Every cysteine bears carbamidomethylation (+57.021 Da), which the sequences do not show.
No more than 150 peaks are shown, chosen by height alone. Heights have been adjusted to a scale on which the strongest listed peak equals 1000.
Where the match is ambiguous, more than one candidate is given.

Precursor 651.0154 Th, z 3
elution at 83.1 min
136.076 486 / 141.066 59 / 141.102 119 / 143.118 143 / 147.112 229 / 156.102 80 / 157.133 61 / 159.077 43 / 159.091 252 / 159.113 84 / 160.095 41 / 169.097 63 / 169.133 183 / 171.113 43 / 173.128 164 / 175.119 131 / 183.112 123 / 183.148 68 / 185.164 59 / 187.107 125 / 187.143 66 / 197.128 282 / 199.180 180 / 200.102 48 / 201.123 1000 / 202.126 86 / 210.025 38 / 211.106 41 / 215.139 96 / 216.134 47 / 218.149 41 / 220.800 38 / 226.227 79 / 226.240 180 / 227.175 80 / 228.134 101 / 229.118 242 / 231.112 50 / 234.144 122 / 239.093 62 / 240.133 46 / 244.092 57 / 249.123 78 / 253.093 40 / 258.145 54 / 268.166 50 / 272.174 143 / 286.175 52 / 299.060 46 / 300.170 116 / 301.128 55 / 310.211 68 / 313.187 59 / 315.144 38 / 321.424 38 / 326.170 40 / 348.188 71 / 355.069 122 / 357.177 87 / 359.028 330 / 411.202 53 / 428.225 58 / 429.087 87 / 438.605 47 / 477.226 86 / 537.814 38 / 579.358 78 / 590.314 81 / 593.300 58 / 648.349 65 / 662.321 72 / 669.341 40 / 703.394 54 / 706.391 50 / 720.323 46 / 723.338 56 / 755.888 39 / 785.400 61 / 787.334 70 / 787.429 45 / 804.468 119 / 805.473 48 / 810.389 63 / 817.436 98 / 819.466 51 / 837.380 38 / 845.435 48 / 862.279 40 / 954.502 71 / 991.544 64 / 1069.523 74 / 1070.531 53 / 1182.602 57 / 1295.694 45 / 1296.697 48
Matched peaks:
147.112 → y1
234.144 → y2
348.188 → y3
477.226 → y4
590.314 → y5
703.394 → y6
817.436 → y7
954.502 → y8
1069.523 → y9
1182.602 → y10
1295.694 → y11
648.349 → y11^2
229.118 → b2
357.177 → b3
216.134 → y2-H2O
211.106 → b2-H2O
201.123 → a2
428.225 → int. LQW
159.091 → imm(W)
160.095 → imm(W)+i
202.126 → a2+i
1070.531 → y9+i
1296.697 → y11+i
Proposed peptides:
1) DLQWLILDHNLLENSK | near certain
PTMs: none
Formula: C88H139N23O27
Calculated mass: 1950.0211 Da
Precursor neutral mass: 1950.024 Da
Termini: one end was not made by the enzyme
Order not shown by the fragments: D1-L2, W4-L5

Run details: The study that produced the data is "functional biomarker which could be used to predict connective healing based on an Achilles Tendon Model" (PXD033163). The sample material stems from Homo sapiens. Sample conditions: material: Achilles tendon biopsy; clinical group: acute Achilles tendon rupture; method: C18 nanoLC, Q Exactive HF, data-dependent HCD. Proteins were cut into peptides with trypsin. MS/MS fragmentation: HCD.